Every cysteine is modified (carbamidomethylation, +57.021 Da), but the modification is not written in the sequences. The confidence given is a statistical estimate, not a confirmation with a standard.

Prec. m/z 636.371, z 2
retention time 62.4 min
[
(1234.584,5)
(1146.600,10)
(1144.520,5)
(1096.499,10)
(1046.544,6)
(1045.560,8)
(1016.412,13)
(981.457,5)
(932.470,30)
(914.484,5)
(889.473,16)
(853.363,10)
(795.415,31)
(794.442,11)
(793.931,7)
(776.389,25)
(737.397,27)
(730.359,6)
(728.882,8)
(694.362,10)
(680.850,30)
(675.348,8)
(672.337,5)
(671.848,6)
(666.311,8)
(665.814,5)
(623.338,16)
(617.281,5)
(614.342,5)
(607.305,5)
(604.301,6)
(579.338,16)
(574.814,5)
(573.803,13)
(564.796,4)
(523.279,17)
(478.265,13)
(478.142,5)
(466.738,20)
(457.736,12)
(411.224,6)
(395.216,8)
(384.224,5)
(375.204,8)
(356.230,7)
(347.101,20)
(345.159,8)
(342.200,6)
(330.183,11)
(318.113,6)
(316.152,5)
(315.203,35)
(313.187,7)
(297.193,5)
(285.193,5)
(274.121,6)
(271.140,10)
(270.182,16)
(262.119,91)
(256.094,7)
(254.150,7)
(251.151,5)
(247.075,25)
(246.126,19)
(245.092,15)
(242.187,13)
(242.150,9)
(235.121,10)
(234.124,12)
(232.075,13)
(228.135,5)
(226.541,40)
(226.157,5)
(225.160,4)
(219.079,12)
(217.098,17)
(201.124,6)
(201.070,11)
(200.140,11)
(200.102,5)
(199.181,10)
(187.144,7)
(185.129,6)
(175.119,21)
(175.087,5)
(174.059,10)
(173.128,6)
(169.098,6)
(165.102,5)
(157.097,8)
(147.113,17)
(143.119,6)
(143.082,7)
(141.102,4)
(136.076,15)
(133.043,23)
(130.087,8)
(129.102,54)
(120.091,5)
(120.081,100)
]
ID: GVLLLTAGSDAVR
Assignment confidence: highly likely
PTMs: none
Backbone bonds with an ion: 7 of 12
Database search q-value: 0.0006
Peak assignments:
175.119 y1
604.301 y6
675.348 y7
776.389 y8
889.473 y9
157.097 b2
270.182 b3
129.102 a2
242.187 a3

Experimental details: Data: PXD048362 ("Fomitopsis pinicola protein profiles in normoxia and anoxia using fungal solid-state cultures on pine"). Sample origin: Fomitopsis pinicola. The sample was digested using trypsin. Recorded on Orbitrap Exploris 480.